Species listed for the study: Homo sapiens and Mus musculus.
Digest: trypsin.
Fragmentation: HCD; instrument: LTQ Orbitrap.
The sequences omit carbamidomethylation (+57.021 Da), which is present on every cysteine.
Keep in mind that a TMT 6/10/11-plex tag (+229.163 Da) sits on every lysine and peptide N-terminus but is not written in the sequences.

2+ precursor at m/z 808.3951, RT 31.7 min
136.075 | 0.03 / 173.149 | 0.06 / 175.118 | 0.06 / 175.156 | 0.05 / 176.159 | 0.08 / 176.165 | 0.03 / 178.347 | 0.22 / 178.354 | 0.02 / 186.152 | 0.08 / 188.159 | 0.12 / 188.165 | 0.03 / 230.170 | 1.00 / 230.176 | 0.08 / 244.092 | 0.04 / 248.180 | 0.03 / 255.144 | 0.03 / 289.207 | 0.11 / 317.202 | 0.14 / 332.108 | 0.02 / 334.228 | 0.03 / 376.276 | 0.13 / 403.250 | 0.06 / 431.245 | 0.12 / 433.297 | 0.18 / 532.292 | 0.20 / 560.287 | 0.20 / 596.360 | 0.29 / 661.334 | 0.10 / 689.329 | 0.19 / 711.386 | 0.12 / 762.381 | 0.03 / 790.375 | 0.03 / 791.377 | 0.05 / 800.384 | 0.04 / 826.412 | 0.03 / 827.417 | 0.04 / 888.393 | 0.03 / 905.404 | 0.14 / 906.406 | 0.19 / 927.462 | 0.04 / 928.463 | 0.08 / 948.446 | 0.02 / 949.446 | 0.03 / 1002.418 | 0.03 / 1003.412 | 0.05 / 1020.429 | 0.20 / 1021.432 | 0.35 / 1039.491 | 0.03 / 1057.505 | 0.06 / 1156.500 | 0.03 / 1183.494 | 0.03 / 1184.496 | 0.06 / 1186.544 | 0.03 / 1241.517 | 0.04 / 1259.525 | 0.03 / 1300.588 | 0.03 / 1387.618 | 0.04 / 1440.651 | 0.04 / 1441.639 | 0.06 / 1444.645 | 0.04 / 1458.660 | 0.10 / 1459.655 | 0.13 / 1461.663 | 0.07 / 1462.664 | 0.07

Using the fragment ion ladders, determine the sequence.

Precursor m/z = 808.3951, charge = 2+, neutral mass = 1614.776 Da.

y ions in order from the C-terminus, measured from water plus a proton (19.018):
y1 376.276: +357.258 = K(+229.16)
y2 433.297: +57.021 = G
y3 596.360: +163.063 = Y
y4 711.386: +115.026 = D
y5 826.412: +115.026 = D
y6 927.462: +101.050 = T
The last y ion falls 688.32 short of MH+, which corresponds to a stretch of undetermined residues

The b series goes from the N-terminus, and its starting value is a proton (1.007):
b1 317.202: +316.195 = S with the terminal +229.16
b2 431.245: +114.043 = N
b3 560.287: +129.042 = E
b4 689.329: +129.042 = E
b5 790.375: +101.046 = T
b6 905.404: +115.029 = D
b7 1020.429: +115.025 = D
b8 1183.494: +163.065 = Y
MH+ - H2O - last b ion: 414.28 = possibly G + K(+229.16) (order not shown)

With a calculated mass of 1614.778 Da, SNEETDDYGK is the matched peptide.

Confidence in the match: 99%
Peak labels:
- 376.276: y1
- 433.297: y2
- 596.360: y3
- 711.386: y4
- 826.412: y5
- 927.462: y6
- 317.202: b1
- 431.245: b2
- 560.287: b3
- 689.329: b4
- 790.375: b5
- 905.404: b6
- 1020.429: b7
- 1183.494: b8
- 1002.418: b7-H2O
- 1003.412: b7-NH3
- 289.207: a1
- 403.250: a2
- 532.292: a3
- 661.334: a4
- 762.381: a5
- 332.108: int. TDD
- 136.075: immonium Y
- 230.170: tag ion